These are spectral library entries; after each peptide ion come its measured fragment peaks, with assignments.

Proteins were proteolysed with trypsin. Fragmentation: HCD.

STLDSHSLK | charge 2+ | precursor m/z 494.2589
156.076:1000 | 746.347:727 | 209.092:449 | 129.101:430 y1-H2O | 633.263:384 | 226.118:358 |
227.113:330 | 442.717:304 | 243.143:247 | 110.070:244 H immonium | 486.234:212 | 799.422:198 y7 |
686.347:196 y6 | 356.226:174 | 437.723:170 | 184.107:141 | 504.220:135 b5 | 729.350:117 |
198.123:114 | 189.086:110 b2 | 390.181:109 | 161.091:104 a2 | 615.247:103 | 833.418:103 |
477.724:97 | 147.112:84 y1 | 143.080:83 | 571.315:79 y5 | 339.204:76 | 477.229:74 |
816.387:71 | 321.193:71 | 485.266:70 | 252.171:69 | 338.221:69 | 84.079:68 K-NH3 immonium |
728.334:68 b7 | 400.217:68 y7(2+) | 136.076:63 | 86.096:62 L/I immonium
Chance of being right: 99%

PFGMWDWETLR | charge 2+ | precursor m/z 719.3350
1193.549:1000 y9 | 217.133:742 a2 | 1005.485:554 y7 | 302.149:508 b3 | 704.375:453 y5 | 819.402:430 y6 |
1340.616:405 y10 | 245.127:212 b2 | 1136.531:160 y8 | 405.196:131 a4 | 357.193:121 | 175.118:113 y1 |
433.186:110 b4 | 120.080:109 F immonium | 389.253:103 y3 | 518.295:92 y4 | 1226.593:89 | 178.267:84 |
185.165:78 | 897.442:77 | 1342.602:74 | 734.292:70 b6 | 905.486:62 | 288.202:55 y2 |
136.076:52 | 178.234:51 | 1111.501:51 | 1138.515:48 | 676.308:47 | 619.273:45 b5 |
675.789:41 | 300.172:41 | 147.110:40 | 215.140:36 int TL | 159.091:33 W immonium | 305.083:33 |
272.179:31 | 190.052:31 | 153.501:22 | 123.958:21
Chance of being right: 99%

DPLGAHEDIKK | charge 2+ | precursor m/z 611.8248
1049.510:1000 | 145.097:809 | 173.092:777 | 746.405:621 | 554.313:456 y10(2+) | 356.071:438 |
962.481:431 | 355.070:390 | 548.248:348 | 897.477:347 y8 | 875.450:288 | 645.357:268 |
357.069:221 | 129.102:186 y1-H2O | 147.112:186 y1 | 260.123:172 | 218.150:165 | 445.278:153 |
603.311:143 precursor-NH3(2+) | 602.803:131 | 213.087:129 b2 | 516.253:127 | 835.355:124 b8 | 769.419:123 y6 |
574.320:119 | 239.095:114 | 185.092:106 a2 | 286.103:106 | 472.745:99 | 458.182:95 |
602.295:94 | 1032.503:91 | 1031.492:91 | 720.333:85 b7 | 299.062:84 | 388.293:81 y3 |
175.072:81 | 832.367:80 | 130.086:77 y1-NH3 | 329.146:74
Chance of being right: 99%

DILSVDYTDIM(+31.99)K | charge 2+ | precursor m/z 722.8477
201.122:1000 a2 | 229.118:797 b2 | 1103.493:673 y9 | 917.391:569 y7 | 1016.459:308 y8 | 802.365:251 y6 |
1216.571:246 y10 | 918.407:224 | 538.264:223 | 310.146:169 y2 | 342.204:166 b3 | 411.225:163 b4-H2O |
639.301:154 y5 | 136.075:143 Y immonium | 423.226:123 y3 | 537.319:115 | 120.080:114 | 147.111:109 y1 |
713.383:101 | 129.102:100 y1-H2O | 712.868:98 | 178.247:97 | 947.452:87 | 187.109:83 int SV |
429.233:81 b4 | 247.130:78 | 195.085:74 | 986.002:73 | 292.135:68 | 397.214:68 |
953.504:67 | 282.179:60 | 175.119:59 | 199.184:58 | 237.686:58 | 110.071:57 |
312.174:55 | 156.379:49 | 140.677:47 | 125.955:45
Chance of being right: 90%